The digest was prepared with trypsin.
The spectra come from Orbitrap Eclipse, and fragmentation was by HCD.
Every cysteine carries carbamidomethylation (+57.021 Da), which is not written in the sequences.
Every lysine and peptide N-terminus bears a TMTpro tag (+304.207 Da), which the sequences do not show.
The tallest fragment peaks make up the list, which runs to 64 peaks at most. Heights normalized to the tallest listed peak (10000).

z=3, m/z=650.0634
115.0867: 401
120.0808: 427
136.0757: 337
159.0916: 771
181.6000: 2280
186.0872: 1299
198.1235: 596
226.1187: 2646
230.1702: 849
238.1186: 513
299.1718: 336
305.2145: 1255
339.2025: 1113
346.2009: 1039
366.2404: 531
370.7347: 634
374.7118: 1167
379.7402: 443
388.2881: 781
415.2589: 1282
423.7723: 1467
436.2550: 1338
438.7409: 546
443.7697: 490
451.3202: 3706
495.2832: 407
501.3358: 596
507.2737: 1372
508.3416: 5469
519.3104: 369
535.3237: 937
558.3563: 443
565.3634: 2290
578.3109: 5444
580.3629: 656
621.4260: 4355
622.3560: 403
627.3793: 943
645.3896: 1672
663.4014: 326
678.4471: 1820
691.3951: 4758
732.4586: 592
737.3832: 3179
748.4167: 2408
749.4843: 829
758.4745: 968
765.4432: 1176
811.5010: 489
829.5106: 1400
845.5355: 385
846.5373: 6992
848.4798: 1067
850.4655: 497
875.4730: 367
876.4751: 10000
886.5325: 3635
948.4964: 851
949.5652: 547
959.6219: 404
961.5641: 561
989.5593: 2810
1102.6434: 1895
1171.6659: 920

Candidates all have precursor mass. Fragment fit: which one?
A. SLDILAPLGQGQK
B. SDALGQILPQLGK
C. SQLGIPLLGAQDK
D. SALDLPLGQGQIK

Final answer: B, SDALGQILPQLGK.

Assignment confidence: 99%
What each peak is: 451.3202 [y1]; 508.3416 [y2]; 621.4260 [y3]; 749.4843 [y4]; 846.5373 [y5]; 423.7723 [y5(2+)]; 959.6219 [y6]; 507.2737 [b2]; 578.3109 [b3]; 691.3951 [b4]; 748.4167 [b5]; 876.4751 [b6]; 989.5593 [b7]; 1102.6434 [b8]; 732.4586 [y4-NH3]; 829.5106 [y5-NH3]; 415.2589 [y5-NH3(2+)]; 663.4014 [a4]; 848.4798 [a6]; 961.5641 [a7]; 186.0872 [GQ internal]; 198.1235 [PQ-CO internal]; 226.1187 [PQ internal]; 299.1718 [LGQ internal]; 339.2025 [LPQ internal]; 305.2145 [intact tag]